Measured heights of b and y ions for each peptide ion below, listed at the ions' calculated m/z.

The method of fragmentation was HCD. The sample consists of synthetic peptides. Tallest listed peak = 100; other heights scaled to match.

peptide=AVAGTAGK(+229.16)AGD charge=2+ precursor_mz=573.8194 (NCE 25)
Mz=171.113, height=37.0, label=b(2)
Mz=242.150, height=33.0, label=b(3)
Mz=299.171, height=11.0, label=b(4)
Mz=374.214, height=8.0, label=y(6) 2+
Mz=400.219, height=22.0, label=b(5)
Mz=424.737, height=16.0, label=y(7) 2+
Mz=443.271, height=27.0, label=b(8) 2+
Mz=453.248, height=53.0, label=y(8) 2+
Mz=471.256, height=29.0, label=b(6)
Mz=478.790, height=23.0, label=b(9) 2+
Mz=488.767, height=100.0, label=y(9) 2+
Mz=507.301, height=11.0, label=b(10) 2+
Mz=619.361, height=14.0, label=y(4)
Mz=676.383, height=100.0, label=y(5)
Mz=747.420, height=65.0, label=y(6)
Mz=848.468, height=28.0, label=y(7)
Mz=905.489, height=34.0, label=y(8)
Mz=976.526, height=37.0, label=y(9)

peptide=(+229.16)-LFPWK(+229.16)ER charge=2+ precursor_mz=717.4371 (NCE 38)
Mz=175.119, height=37.0, label=y(1)
Mz=304.162, height=6.0, label=y(2)
Mz=343.254, height=100.0, label=b(1)
Mz=472.779, height=11.0, label=y(5) 2+
Mz=490.323, height=56.0, label=b(2)
Mz=546.314, height=12.0, label=y(6) 2+
Mz=565.860, height=6.0, label=b(5) 2+
Mz=587.375, height=2.0, label=b(3)
Mz=630.381, height=10.0, label=b(6) 2+
Mz=661.419, height=5.0, label=y(3)
Mz=773.455, height=5.0, label=b(4)
Mz=847.499, height=5.0, label=y(4)
Mz=944.552, height=50.0, label=y(5)
Mz=1091.620, height=29.0, label=y(6)
Mz=1130.713, height=2.0, label=b(5)

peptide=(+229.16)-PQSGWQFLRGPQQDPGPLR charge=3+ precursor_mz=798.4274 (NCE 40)
Mz=175.119, height=15.0, label=y(1)
Mz=385.256, height=2.0, label=y(3)
Mz=442.277, height=1.0, label=y(4)
Mz=455.282, height=4.0, label=b(2)
Mz=539.330, height=100.0, label=y(5)
Mz=542.314, height=3.0, label=b(3)
Mz=599.335, height=7.0, label=b(4)
Mz=665.367, height=2.0, label=b(9) 2+
Mz=785.414, height=5.0, label=b(5)
Mz=806.433, height=2.0, label=b(12) 2+
Mz=870.463, height=2.0, label=b(13) 2+
Mz=913.473, height=9.0, label=b(6)
Mz=927.976, height=17.0, label=b(14) 2+
Mz=1005.013, height=2.0, label=b(16) 2+
Mz=1007.527, height=1.0, label=y(9)
Mz=1060.541, height=5.0, label=b(7)
Mz=1064.548, height=4.0, label=y(10)
Mz=1173.625, height=2.0, label=b(8)

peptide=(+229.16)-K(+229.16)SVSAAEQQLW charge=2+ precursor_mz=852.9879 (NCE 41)
Mz=205.097, height=24.0, label=y(1)
Mz=318.181, height=6.0, label=y(2)
Mz=466.302, height=85.0, label=b(5) 2+
Mz=501.821, height=79.0, label=b(6) 2+
Mz=566.342, height=100.0, label=b(7) 2+
Mz=587.428, height=33.0, label=b(1)
Mz=630.372, height=63.0, label=b(8) 2+
Mz=674.460, height=23.0, label=b(2)
Mz=694.401, height=11.0, label=b(9) 2+
Mz=773.529, height=19.0, label=b(3)
Mz=860.561, height=28.0, label=b(4)
Mz=931.598, height=33.0, label=b(5)
Mz=1002.635, height=28.0, label=b(6)
Mz=1131.677, height=35.0, label=b(7)
Mz=1259.736, height=12.0, label=b(8)
Mz=1387.795, height=2.0, label=b(9)

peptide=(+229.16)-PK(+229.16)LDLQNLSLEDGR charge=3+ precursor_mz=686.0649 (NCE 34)
Mz=175.119, height=5.0, label=y(1)
Mz=232.140, height=87.0, label=y(2)
Mz=342.744, height=6.0, label=b(2) 2+
Mz=347.167, height=11.0, label=y(3)
Mz=399.286, height=6.0, label=b(3) 2+
Mz=456.800, height=100.0, label=b(4) 2+
Mz=476.210, height=3.0, label=y(4)
Mz=513.342, height=10.0, label=b(5) 2+
Mz=577.371, height=22.0, label=b(6) 2+
Mz=589.294, height=4.0, label=y(5)
Mz=634.392, height=33.0, label=b(7) 2+
Mz=676.326, height=15.0, label=y(6)
Mz=690.934, height=19.0, label=b(8) 2+
Mz=734.450, height=12.0, label=b(9) 2+
Mz=789.410, height=5.0, label=y(7)
Mz=790.992, height=2.0, label=b(10) 2+
Mz=855.514, height=4.0, label=b(11) 2+
Mz=903.453, height=7.0, label=y(8)
Mz=912.592, height=3.0, label=b(4)
Mz=913.027, height=18.0, label=b(12) 2+
Mz=941.538, height=3.0, label=b(13) 2+
Mz=1025.676, height=1.0, label=b(5)
Mz=1031.512, height=2.0, label=y(9)
Mz=1144.596, height=9.0, label=y(10)
Mz=1259.623, height=1.0, label=y(11)

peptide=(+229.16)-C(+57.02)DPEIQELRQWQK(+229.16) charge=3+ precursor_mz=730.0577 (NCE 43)
Mz=376.276, height=37.0, label=y(1)
Mz=390.201, height=24.0, label=b(1)
Mz=504.334, height=19.0, label=y(2)
Mz=505.228, height=100.0, label=b(2)
Mz=544.332, height=11.0, label=y(6) 2+
Mz=602.281, height=5.0, label=b(3)
Mz=672.883, height=2.0, label=y(8) 2+
Mz=685.850, height=2.0, label=b(9) 2+
Mz=690.414, height=11.0, label=y(3)
Mz=729.425, height=7.0, label=y(9) 2+
Mz=731.323, height=40.0, label=b(4)
Mz=749.880, height=1.0, label=b(10) 2+
Mz=818.472, height=6.0, label=y(4)
Mz=842.473, height=16.0, label=y(11) 2+
Mz=844.407, height=12.0, label=b(5)
Mz=972.466, height=5.0, label=b(6)
Mz=1087.657, height=1.0, label=y(6)
Mz=1101.508, height=4.0, label=b(7)

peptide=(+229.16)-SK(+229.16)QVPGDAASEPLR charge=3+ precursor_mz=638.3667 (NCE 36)
Mz=175.119, height=31.0, label=y(1)
Mz=317.202, height=3.0, label=b(1)
Mz=337.734, height=10.0, label=b(2) 2+
Mz=385.256, height=40.0, label=y(3)
Mz=401.763, height=73.0, label=b(3) 2+
Mz=451.297, height=95.0, label=b(4) 2+
Mz=499.824, height=2.0, label=b(5) 2+
Mz=506.757, height=9.0, label=y(10) 2+
Mz=514.298, height=3.0, label=y(4)
Mz=528.334, height=4.0, label=b(6) 2+
Mz=585.848, height=56.0, label=b(7) 2+
Mz=601.330, height=9.0, label=y(5)
Mz=621.366, height=18.0, label=b(8) 2+
Mz=656.885, height=19.0, label=b(9) 2+
Mz=672.367, height=9.0, label=y(6)
Mz=674.460, height=2.0, label=b(2)
Mz=700.401, height=15.0, label=b(10) 2+
Mz=743.405, height=47.0, label=y(7)
Mz=764.922, height=31.0, label=b(11) 2+
Mz=798.949, height=4.0, label=y(13) 2+
Mz=802.519, height=13.0, label=b(3)
Mz=813.449, height=3.0, label=b(12) 2+
Mz=858.432, height=7.0, label=y(8)
Mz=869.991, height=8.0, label=b(13) 2+
Mz=901.587, height=13.0, label=b(4)
Mz=915.453, height=15.0, label=y(9)
Mz=1012.506, height=100.0, label=y(10)
Mz=1111.574, height=7.0, label=y(11)
Mz=1170.688, height=2.0, label=b(7)
Mz=1239.633, height=2.0, label=y(12)
Mz=1528.837, height=1.0, label=b(11)

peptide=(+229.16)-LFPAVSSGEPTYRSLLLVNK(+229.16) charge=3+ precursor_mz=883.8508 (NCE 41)
Mz=343.254, height=100.0, label=b(1)
Mz=376.276, height=29.0, label=y(1)
Mz=490.323, height=83.0, label=b(2)
Mz=587.375, height=3.0, label=b(3)
Mz=589.387, height=14.0, label=y(3)
Mz=658.413, height=16.0, label=b(4)
Mz=667.922, height=2.0, label=y(9) 2+
Mz=702.471, height=12.0, label=y(4)
Mz=757.481, height=7.0, label=b(5)
Mz=766.972, height=15.0, label=y(11) 2+
Mz=815.555, height=6.0, label=y(5)
Mz=844.513, height=3.0, label=b(6)
Mz=931.545, height=2.0, label=b(7)
Mz=947.036, height=5.0, label=y(15) 2+
Mz=988.567, height=2.0, label=b(8)
Mz=1015.671, height=5.0, label=y(7)
Mz=1032.089, height=3.0, label=y(17) 2+
Mz=1080.617, height=14.0, label=y(18) 2+
Mz=1117.609, height=8.0, label=b(9)
Mz=1154.149, height=3.0, label=y(19) 2+